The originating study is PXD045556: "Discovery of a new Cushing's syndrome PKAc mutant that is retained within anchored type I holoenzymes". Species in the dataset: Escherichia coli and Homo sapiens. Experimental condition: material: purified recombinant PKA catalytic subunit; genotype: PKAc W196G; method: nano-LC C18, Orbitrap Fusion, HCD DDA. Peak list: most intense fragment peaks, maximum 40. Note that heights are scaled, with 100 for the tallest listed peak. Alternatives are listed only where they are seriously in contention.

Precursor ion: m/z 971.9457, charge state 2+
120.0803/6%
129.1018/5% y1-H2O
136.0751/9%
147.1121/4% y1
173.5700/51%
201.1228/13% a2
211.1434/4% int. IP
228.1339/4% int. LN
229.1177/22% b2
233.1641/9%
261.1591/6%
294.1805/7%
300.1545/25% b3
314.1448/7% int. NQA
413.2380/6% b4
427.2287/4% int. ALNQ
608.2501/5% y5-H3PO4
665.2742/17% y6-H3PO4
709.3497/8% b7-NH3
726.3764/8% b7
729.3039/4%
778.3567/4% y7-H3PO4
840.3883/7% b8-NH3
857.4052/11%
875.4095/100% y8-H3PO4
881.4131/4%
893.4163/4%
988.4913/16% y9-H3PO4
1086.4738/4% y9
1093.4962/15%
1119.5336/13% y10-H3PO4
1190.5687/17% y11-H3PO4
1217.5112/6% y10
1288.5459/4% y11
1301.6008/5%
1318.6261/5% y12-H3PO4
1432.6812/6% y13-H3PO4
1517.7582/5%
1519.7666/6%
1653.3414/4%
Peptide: DLALNQAMIPLGS[Phospho]C[Carbamidomethyl]TMK
Match confidence: medium, 75%
Other possibilities: DLALNQAMIPLGSC[Carbamidomethyl]T[Phospho]MK, very low, 20%
The doubt is over which residue is modified.
Measured neutral mass: 1941.877 Da